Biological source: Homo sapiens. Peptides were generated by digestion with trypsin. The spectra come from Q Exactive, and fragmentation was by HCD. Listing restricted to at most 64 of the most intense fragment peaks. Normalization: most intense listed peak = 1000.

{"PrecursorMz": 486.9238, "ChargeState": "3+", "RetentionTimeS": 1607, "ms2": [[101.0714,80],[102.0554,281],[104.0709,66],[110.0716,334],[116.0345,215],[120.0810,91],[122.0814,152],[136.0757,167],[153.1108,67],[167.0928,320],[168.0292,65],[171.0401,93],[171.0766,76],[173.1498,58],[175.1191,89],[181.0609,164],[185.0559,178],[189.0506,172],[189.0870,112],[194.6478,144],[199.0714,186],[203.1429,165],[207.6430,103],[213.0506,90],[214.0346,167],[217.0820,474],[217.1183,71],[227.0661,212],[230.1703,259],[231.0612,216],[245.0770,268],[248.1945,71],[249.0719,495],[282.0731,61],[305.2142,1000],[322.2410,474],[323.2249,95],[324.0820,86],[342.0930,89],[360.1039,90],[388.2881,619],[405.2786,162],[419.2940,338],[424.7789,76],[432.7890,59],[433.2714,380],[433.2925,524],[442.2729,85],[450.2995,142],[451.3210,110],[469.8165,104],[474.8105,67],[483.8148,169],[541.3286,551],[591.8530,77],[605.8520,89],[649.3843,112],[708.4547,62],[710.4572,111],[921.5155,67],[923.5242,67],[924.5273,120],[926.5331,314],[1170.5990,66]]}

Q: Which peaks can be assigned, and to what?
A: {"y(2)": 249.0719, "b(1)": 433.2714, "b(2)^2": 433.2925, "b(3)^2": 483.8148, "b(4)^2": 541.3286, "b(5)^2": 605.8520, "y(1)-H2O": 116.0345, "y(2)-H2O": 231.0612, "y(3)-H2O": 360.1039, "b(2)-NH3^2": 424.7789, "b(3)-H2O^2": 474.8105, "a(1)": 405.2786, "internal K[+304.2071]TD": 649.3843, "immonium Q": 101.0714, "immonium E": 102.0554, "cleaved tag": 305.2142}

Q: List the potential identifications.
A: [+304.2071]-QK[+304.2071]TDEDD (95%)

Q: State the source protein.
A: Prothymosin alpha (PTMA, P06454), residues 105 to 111.